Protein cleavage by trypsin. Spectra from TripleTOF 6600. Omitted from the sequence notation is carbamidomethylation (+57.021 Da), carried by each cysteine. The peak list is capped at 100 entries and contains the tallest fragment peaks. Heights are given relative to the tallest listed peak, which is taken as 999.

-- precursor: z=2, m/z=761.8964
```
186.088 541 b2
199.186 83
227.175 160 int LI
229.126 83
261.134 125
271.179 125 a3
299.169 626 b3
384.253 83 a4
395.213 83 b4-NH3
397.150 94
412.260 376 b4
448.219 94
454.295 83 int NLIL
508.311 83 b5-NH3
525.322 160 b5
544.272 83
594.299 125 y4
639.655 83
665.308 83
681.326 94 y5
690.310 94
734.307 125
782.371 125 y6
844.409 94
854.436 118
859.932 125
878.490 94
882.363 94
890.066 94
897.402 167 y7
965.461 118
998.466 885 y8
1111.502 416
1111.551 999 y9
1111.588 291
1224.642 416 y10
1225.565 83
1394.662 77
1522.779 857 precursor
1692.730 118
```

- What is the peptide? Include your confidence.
  ANLILTDTSFYHK
Estimated confidence: 99%

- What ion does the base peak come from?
  m/z 1111.551, ion y9, the last 9 residues (LTDTSFYHK), charge 1+.

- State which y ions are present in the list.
  y4, y5, y6, y7, y8, y9 and y10.